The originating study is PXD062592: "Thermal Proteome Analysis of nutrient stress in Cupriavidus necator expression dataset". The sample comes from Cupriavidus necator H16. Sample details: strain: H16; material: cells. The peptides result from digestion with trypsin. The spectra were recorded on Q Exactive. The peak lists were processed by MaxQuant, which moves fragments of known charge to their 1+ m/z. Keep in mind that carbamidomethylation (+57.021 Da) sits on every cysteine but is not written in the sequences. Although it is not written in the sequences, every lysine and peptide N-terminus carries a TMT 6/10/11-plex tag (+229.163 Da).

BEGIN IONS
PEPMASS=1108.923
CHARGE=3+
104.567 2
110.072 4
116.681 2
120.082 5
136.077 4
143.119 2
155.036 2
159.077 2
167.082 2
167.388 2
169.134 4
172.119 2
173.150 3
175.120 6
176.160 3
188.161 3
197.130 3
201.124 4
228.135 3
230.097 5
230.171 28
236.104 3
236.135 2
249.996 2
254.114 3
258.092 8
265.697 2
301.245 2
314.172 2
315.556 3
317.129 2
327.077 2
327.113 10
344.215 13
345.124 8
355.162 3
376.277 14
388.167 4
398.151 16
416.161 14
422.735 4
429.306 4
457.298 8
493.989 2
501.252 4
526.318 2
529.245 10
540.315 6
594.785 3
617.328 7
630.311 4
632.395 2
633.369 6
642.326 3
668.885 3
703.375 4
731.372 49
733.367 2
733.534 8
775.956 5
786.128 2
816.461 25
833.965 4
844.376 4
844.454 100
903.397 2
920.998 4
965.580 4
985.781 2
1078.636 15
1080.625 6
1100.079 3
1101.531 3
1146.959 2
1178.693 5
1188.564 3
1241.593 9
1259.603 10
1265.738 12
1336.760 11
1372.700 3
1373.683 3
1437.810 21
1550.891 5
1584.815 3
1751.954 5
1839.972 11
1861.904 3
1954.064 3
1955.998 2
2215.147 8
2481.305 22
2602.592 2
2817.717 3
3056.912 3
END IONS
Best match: NLCNIPCSALLSSDITASVN[Deamidated]CAKK (tentative)
Neutral mass: 3323.747 Da
Explained peaks:
844.454 b5
731.372 b4
230.171 cleaved tag
816.461 a5
2481.305 y19
1437.810 y9
376.277 y1
416.161 internal-PCSA
344.215 b1
1265.738 y7
1336.760 y8
1839.972 y13
327.113 internal-PCS-H2O
1259.603 b9
529.245 internal-PCSAL
1241.593 b9-H2O
345.124 internal-PCS
258.092 internal-PC
457.298 b2
733.534 y2
617.328 b3
633.369 y7^2+
540.315 y5^2+
775.956 y10^2+
1550.891 y10
230.097 internal-PC-CO
1178.693 y6
201.124 internal-LS
501.252 internal-LCNI
429.306 a2
388.167 internal-LCN
703.375 a4
228.135 internal-NI
668.885 y8^2+
1188.564 b8
642.326 internal-PCSALL
1101.531 b7
1372.700 b10
159.077 internal-SA